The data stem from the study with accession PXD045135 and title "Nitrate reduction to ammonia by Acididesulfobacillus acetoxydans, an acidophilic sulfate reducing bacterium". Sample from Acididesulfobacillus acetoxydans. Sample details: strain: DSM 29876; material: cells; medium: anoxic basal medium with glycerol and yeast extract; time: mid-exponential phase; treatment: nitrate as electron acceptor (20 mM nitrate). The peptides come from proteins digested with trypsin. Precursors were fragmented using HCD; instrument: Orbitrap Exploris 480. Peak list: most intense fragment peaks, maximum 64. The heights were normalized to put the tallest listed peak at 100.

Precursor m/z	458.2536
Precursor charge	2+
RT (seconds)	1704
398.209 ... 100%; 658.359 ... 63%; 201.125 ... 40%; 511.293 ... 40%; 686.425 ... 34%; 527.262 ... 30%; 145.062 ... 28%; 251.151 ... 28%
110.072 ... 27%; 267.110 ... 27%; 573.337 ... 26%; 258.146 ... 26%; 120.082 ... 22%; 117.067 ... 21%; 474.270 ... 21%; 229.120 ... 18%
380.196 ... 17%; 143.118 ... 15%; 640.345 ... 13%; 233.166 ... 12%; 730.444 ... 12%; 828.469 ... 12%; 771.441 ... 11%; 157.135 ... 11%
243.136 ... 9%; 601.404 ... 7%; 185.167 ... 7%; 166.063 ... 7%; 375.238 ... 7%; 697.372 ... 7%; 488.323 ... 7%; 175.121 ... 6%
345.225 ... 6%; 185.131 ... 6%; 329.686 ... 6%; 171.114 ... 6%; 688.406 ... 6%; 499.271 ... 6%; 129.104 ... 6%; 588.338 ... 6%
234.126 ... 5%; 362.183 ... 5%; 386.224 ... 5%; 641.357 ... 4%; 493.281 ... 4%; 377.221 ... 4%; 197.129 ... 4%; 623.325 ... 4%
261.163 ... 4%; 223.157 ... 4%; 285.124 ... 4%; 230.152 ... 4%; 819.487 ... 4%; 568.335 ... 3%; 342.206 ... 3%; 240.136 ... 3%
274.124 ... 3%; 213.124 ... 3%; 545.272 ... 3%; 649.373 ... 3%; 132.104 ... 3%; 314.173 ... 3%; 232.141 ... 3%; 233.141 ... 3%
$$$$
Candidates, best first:
1) SGLFIHEI	99%
Calculated mass: 914.4862 Da | Backbone bonds with an ion: 6 of 7 | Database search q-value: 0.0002 | Protein's organism: Acididesulfobacillus acetoxydans | Residues the ladder does not order: H6-E7
Assignments: 110.072 H immonium | 117.067 a2 | 120.082 F immonium | 132.104 y1 | 143.118 GL-CO internal | 145.062 b2 | 171.114 GL internal | 223.157 IH-CO internal | 230.152 a3 | 233.166 LF-CO internal | 240.136 b3-H2O | 243.136 y2-H2O | 251.151 IH internal | 258.146 b3 | 261.163 LF internal | 267.110 HE internal | 329.686 y5^2 | 377.221 y6-H2O^2 | 380.196 y3-H2O | 386.224 y6^2 | 398.209 y3 | 493.281 y4-H2O | 511.293 y4 | 527.262 FIHE internal | 640.345 y5-H2O | 658.359 y5 | 771.441 y6 | 828.469 y7
Probably co-isolated: DILVELGR (2+), giving 175.121 y1 | 229.120 b2 | 232.141 y2 | 342.206 b3 | 345.225 y3 | 474.270 y4 | 573.337 y5 | 686.425 y6